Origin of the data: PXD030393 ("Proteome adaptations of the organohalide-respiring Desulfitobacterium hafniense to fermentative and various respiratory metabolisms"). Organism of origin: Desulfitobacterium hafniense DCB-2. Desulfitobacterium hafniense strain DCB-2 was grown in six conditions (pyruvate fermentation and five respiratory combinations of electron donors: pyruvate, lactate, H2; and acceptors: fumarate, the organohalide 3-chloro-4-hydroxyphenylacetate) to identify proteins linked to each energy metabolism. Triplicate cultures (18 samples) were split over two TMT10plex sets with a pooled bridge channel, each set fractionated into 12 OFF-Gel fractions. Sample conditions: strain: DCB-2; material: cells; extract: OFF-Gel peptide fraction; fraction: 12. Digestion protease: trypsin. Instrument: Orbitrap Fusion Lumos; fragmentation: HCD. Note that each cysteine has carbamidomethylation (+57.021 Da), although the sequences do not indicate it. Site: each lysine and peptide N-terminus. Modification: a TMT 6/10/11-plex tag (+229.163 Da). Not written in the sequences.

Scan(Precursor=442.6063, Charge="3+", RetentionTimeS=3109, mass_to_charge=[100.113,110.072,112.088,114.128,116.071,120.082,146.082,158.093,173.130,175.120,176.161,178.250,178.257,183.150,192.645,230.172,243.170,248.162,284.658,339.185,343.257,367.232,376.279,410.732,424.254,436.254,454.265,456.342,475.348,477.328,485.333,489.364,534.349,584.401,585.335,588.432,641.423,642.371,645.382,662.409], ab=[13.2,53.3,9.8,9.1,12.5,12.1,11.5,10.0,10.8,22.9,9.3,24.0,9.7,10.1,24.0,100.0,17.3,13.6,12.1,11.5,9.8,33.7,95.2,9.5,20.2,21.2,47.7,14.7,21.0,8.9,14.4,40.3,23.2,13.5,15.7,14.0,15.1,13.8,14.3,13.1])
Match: HSPIQGTK - 99%
Chemical formula: C53[13C]8H102N14[15N]2O16; Monoisotopic mass: 1324.7869 Da; Explained intensity: 48%; Cleavages seen: 6 of 7; Protein: histidine kinase (Dhaf_2285, B8FSV5); Location: 196-203; Species: Desulfitobacterium hafniense; Cleavage: one end was not made by the enzyme; Residues the ladder does not order: P3-I4
Fragment assignments: 376.279 y1, 477.328 y2, 534.349 y3, 662.409 y4, 367.232 b1, 454.265 b2, 645.382 y4-17, 436.254 b2-18, 110.072 immonium H, 230.172 intact tag